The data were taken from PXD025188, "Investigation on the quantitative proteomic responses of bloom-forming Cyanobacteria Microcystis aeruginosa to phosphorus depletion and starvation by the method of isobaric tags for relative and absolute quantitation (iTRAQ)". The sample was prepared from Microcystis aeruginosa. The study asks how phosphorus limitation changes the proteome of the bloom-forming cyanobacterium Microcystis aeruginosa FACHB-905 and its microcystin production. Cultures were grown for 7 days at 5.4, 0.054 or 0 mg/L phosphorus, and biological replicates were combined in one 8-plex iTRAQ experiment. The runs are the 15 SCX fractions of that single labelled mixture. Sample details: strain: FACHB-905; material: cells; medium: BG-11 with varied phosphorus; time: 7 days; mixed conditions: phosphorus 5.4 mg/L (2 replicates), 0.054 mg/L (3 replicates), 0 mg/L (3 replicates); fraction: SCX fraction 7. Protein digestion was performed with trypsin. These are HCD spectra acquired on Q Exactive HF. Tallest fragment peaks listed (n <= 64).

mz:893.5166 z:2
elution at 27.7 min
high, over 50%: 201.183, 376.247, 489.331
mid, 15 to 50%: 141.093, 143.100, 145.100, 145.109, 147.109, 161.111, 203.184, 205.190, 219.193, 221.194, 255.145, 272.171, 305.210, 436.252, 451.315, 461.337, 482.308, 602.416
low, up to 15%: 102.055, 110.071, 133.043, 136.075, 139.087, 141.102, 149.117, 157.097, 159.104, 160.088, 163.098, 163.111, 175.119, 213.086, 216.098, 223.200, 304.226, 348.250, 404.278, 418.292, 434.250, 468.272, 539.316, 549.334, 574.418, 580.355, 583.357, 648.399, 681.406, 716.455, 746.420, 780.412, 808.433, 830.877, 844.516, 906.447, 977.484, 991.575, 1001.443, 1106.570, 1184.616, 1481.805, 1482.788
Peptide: [iTRAQ8plex]-ALINQFNTEK[iTRAQ8plex] (confident)
Error: -3.3 ppm | Intensity explained: 31% | Bond coverage: 9 of 9 | From protein: Pyruvate/2-oxoglutarate dehydrogenase complex,dihydrolipoamide dehydrogenase (E3) component (MAE_46800, B0JUQ4) | Protein positions: 68-77 | Measured neutral mass: 1785.019 Da | Specificity: one end was not made by the enzyme
Matched peaks: imm(E) at 102.055 | tag ion at 305.210 | a_1+ at 348.250 | b_1+ at 376.247 | y_1+ at 451.315 | a_2+ at 461.337 | b_2+ at 489.331 | a_3+ at 574.418 | y_2+ at 580.355 | b_3+ at 602.416 | y_3+ at 681.406 | b_4+ at 716.455 | b_5+ at 844.516 | b_6+ at 991.575 | y_7+ at 1184.616